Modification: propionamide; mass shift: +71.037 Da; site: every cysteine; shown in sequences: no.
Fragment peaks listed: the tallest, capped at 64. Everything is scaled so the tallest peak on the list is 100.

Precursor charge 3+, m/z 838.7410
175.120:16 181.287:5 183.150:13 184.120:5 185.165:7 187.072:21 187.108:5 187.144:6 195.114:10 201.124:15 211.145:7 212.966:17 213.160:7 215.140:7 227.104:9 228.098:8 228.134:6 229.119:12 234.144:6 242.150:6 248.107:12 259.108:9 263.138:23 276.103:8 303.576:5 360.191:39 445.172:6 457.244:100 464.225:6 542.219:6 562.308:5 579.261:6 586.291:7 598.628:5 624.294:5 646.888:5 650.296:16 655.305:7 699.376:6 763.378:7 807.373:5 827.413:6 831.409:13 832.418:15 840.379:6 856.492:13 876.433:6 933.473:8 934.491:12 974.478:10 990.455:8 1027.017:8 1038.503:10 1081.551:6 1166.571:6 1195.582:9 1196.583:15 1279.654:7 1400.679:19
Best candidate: QFGEPLANSQYLQFQLADM[+15.9949]AAR
P(correct): 0.90
Chemical formula: C111H168N30O35S | Cleavages seen: 9 of 21 | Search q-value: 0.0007 | From protein: Isobutyryl-CoA dehydrogenase, mitochondrial (ACAD8, Q0NXR6) | Taxon: Bos taurus | Observed mass: 2513.201 Da | Order not shown by the fragments: Q1-E4, P5-Y11, F14-Q15, M19-A21
Ion assignments:
175.120 → y1
259.108 → b2-NH3
445.172 → b4-NH3
464.225 → y4
542.219 → b5-NH3
579.261 → y5
650.296 → y6
655.305 → b6-NH3
763.378 → y7
840.379 → b8-NH3
1027.017 → y18++
1038.503 → y9
1166.571 → y10
1279.654 → y11

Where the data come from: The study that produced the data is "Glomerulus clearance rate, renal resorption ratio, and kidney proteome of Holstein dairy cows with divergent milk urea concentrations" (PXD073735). Sample source (organism): Bos taurus. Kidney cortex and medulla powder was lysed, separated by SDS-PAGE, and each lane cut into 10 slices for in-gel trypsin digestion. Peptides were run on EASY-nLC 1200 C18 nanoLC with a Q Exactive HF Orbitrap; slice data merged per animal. Sample details: strain: German Holstein; material: kidney cortex and medulla; medium: total mixed ration, 15% crude protein. Digest: trypsin. The mass spectrometer used for acquisition was Q Exactive HF.